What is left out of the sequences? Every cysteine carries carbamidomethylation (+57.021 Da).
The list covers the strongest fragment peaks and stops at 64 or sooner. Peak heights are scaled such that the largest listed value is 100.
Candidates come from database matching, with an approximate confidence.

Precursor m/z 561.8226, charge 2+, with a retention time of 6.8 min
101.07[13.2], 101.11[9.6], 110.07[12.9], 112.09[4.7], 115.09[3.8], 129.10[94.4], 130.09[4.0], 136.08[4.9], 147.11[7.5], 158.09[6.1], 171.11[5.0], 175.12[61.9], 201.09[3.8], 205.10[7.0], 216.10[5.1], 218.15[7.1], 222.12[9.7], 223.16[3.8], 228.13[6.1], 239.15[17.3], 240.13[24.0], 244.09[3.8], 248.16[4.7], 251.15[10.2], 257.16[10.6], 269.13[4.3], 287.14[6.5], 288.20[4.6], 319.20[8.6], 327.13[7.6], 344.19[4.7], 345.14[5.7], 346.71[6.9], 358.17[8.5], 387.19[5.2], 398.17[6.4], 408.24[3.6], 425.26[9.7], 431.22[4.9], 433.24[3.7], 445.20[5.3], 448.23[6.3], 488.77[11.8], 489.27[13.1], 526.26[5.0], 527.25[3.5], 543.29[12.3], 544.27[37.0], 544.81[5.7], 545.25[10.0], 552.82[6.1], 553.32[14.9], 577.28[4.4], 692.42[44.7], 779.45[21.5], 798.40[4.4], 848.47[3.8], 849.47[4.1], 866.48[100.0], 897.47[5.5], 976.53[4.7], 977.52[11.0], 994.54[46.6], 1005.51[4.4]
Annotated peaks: {"866.48": "y8", "175.12": "y1", "994.54": "y9", "692.42": "y6", "240.13": "b2-NH3", "779.45": "y7", "239.15": "b2-H2O", "101.07": "Imm-Q", "489.27": "y9-NH3++", "110.07": "Imm-H", "488.77": "y9-H2O++", "977.52": "y9-NH3", "257.16": "b2", "251.15": "internal HL", "425.26": "y3", "101.11": "a1", "346.71": "y6++", "158.09": "y1-NH3", "552.82": "p-H2O++", "216.10": "internal QS", "171.11": "internal AV", "431.22": "b4", "976.53": "y9-H2O", "112.09": "Imm-R-NH3", "344.19": "b3", "288.20": "y2", "849.47": "y8-NH3", "848.47": "y8-H2O", "223.16": "internal HL-CO", "408.24": "y3-NH3"}
Candidate peptides:
#1 KQSSPAVHLR [very strong]
PTMs: none
Formula: C48H83N17O14
Bonds covered: 7 of 9
Protein match: Spermatid maturation protein 1 (SPEM1, Q8N4L4)
Protein positions: 85-94
Neutral mass: 1121.631 Da
Residues whose order the peaks leave open: P5-V7

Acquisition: The sample was taken from Homo sapiens. Sample details: material: ejaculated spermatozoa. Digest: trypsin. Fragmentation technique: HCD.